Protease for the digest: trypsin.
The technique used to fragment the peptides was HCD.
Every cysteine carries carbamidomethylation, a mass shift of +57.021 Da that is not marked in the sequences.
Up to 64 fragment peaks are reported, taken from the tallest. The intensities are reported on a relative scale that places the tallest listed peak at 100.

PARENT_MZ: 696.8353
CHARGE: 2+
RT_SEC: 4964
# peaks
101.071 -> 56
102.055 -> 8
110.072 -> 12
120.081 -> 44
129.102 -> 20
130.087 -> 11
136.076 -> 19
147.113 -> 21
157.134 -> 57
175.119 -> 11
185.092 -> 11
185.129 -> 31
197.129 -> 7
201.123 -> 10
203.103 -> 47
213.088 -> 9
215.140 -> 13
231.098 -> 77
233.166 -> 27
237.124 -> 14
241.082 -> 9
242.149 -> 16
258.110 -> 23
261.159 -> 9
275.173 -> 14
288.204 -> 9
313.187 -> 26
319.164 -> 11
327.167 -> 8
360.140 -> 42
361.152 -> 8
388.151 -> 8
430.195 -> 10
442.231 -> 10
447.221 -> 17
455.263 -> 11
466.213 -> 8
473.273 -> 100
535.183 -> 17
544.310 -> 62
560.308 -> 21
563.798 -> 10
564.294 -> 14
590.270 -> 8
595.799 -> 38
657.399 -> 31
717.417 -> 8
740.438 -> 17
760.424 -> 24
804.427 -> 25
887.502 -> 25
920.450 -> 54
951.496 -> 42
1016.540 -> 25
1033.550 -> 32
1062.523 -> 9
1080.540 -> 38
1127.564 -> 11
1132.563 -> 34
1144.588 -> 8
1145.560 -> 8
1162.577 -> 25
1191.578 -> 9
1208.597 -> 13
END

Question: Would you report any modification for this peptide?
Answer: No, nothing to report.

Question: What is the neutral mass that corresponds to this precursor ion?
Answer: Neutral mass = 2 × (m/z − 1.00728) = 1391.656 Da.

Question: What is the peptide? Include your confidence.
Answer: TEEICSILQGDK, probability 99%

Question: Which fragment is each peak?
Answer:
* 101.071 = immonium Q
* 102.055 = immonium E
* 129.102 = y1-H2O
* 130.087 = y1-NH3
* 147.113 = y1
* 203.103 = a2
* 213.088 = b2-H2O
* 231.098 = b2
* 319.164 = y3
* 360.140 = b3
* 430.195 = y4-NH3
* 447.221 = y4
* 560.308 = y5
* 760.424 = y7
* 920.450 = y8
* 1033.550 = y9
* 1144.588 = y10-H2O
* 1145.560 = y10-NH3
* 1162.577 = y10

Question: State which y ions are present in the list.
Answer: y1, y3, y4, y5, y7, y8, y9 and y10.